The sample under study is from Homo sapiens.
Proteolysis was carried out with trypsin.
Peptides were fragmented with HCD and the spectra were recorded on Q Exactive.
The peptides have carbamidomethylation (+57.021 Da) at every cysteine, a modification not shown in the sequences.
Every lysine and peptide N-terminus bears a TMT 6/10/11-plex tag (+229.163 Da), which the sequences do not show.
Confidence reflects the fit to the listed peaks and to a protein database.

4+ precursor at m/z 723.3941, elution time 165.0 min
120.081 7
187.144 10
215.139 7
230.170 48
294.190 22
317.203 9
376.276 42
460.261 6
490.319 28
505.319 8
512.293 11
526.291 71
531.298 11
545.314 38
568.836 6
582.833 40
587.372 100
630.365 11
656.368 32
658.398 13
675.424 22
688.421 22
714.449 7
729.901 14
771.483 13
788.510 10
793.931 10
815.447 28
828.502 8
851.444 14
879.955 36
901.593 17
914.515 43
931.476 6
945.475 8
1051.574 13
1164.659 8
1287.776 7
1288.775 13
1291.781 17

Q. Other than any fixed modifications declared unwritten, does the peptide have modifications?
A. No, there is none to report.

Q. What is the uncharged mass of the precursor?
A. In daltons, 2889.547, from (m/z − 1.00728) × 4.

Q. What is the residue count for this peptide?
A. 22 residues long.

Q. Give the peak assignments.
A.
376.28: y1 +K
490.32: y2 +N
587.37: y3 +P
294.19: y3 2+
688.42: y4 +T
460.26: b2 +TE
531.30: b3 +A
630.37: b4 +V
815.45: b6 +GQ
914.52: b7 +V
1051.57: b8 +H
526.29: b8 2+
1164.66: b9 +I
582.83: b9 2+
656.37: b10 2+ +F
729.90: b11 2+ +F
793.93: b12 2+ +Q
851.44: b13 2+ +D
879.96: b14 2+ +G
945.48: b15 2+ +M
187.14: internal TL-CO
215.14: internal TL
120.08: F immonium
230.17: cleaved tag

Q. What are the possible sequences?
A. TEAVGQVHIFFQDGMVTLTPNK
Probability: 99%

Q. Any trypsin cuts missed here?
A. No missed cleavages.